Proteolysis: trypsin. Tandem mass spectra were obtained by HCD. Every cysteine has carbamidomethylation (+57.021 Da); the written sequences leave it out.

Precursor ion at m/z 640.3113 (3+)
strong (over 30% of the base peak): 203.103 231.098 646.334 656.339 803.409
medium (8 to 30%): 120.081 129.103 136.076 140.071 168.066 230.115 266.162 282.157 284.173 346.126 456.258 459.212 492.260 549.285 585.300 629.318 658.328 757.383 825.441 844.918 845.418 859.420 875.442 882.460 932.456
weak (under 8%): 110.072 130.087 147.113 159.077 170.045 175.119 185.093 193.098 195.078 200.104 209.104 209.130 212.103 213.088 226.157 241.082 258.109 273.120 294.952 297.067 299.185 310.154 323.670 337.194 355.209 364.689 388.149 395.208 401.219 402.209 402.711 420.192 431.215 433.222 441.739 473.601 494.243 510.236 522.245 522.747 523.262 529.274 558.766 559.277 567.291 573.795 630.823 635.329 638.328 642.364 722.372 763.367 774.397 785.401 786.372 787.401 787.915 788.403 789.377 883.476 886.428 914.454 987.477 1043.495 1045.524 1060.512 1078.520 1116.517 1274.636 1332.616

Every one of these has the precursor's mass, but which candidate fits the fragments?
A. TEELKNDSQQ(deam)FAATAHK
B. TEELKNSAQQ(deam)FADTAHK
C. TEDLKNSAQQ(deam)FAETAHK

Selected: C, TEDLKNSAQQ(deam)FAETAHK.

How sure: 0.99
Ions assigned: imm. H = 110.072; imm. F = 120.081; y1-H2O = 129.103; y1-NH3 = 130.087; y1 = 147.113; internal-SA = 159.077; internal-AQ = 200.104; a2 = 203.103; internal-AH = 209.104; b2-H2O = 213.088; internal-QQ(deam)-CO = 230.115; b2 = 231.098; internal-QQ(deam) = 258.109; y2-H2O = 266.162; internal-NSA = 273.120; y2 = 284.173; internal-TAH = 310.154; b3 = 346.126; y3 = 355.209; internal-KNSA = 401.219; y7 2+ = 402.209; a4 = 431.215; y4 = 456.258; b4 = 459.212; b9 2+ = 494.243; y9-NH3 2+ = 522.245; b10 2+ = 558.766; y5-H2O = 567.291; y5 = 585.300; y6-H2O = 638.328; y6 = 656.339; y7-H2O = 785.401; y7-NH3 = 786.372; y14 2+ = 787.401; y7 = 803.409; y15 2+ = 844.918; y15 2+ M+1 = 845.418; b8 = 859.420; y8 = 932.456; b9 = 987.477; y9-NH3 = 1043.495; y9 = 1060.512; b10 = 1116.517; y12 = 1332.616